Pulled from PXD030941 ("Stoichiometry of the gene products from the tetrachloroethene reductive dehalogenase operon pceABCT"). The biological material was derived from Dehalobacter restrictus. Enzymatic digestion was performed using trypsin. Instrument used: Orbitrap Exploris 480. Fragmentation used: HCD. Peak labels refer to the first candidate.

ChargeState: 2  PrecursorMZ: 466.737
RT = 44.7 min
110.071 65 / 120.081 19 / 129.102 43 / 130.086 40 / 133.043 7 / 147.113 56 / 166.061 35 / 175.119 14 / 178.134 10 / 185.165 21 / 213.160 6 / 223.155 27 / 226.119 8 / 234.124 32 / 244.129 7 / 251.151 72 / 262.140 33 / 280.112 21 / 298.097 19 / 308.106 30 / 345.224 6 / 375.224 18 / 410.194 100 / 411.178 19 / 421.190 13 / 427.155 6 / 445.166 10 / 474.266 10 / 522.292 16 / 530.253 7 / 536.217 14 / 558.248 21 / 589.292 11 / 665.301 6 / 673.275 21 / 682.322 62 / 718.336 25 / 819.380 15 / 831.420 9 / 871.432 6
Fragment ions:
110.071 → imm H
120.081 → imm F
129.102 → y1-H2O
130.086 → y1-NH3
133.043 → imm C(cam)
147.113 → y1
223.155 → a2
244.129 → y2-H2O
251.151 → b2
262.140 → y2
280.112 → int C(cam)F-CO
298.097 → int HC(cam)
308.106 → int C(cam)F
375.224 → y3
410.194 → y6²⁺
411.178 → b3
421.190 → int C(cam)FL
445.166 → int HC(cam)F
522.292 → y4
530.253 → a4
536.217 → int C(cam)FLD
558.248 → b4
665.301 → y5-NH3
682.322 → y5
819.380 → y6
Suggested sequence: LHC(cam)FLDK - 0.99
Theoretical neutral mass: 931.4586 Da; Explained intensity: 77%; Organism: Dehalobacter restrictus; Residues the ladder does not order: none